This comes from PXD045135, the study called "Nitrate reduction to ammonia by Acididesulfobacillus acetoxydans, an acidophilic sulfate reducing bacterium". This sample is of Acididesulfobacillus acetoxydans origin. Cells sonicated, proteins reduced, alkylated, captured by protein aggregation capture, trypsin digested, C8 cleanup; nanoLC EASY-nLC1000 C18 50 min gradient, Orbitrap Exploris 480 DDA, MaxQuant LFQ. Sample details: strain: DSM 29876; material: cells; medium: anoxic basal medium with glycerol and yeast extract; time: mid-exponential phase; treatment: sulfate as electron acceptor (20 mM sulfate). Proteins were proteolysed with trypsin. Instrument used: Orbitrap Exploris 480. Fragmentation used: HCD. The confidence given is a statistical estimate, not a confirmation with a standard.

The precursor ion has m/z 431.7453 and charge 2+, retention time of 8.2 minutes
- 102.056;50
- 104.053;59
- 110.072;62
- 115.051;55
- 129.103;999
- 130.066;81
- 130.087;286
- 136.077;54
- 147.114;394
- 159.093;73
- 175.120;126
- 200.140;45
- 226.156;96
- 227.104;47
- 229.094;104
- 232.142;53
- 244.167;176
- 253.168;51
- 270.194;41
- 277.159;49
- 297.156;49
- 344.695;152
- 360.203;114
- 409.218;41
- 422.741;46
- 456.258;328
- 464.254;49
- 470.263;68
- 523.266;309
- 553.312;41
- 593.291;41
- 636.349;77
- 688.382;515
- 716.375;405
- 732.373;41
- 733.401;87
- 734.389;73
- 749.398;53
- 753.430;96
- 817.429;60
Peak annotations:
y1 147.11
y4 464.25
y5 593.29
y6 749.40
b2 270.19
b4 456.26
b5 553.31
b5++ 277.16
b6 716.38
y1-H2O 129.10
y1-NH3 130.09
y6-NH3 732.37
b2-NH3 253.17
a6 688.38
parent-H2O++ 422.74
immonium E 102.06
immonium Y 136.08
Best hit: IREGPYK
ID confidence: 99%
Modifications: none | Chemical formula: C39H63N11O11 | Calculated mass: 861.4709 Da | Bond coverage: 6 of 6 | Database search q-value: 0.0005 | Species: Acididesulfobacillus acetoxydans | Cleavage: one end was not made by the enzyme | Residues whose order the peaks leave open: none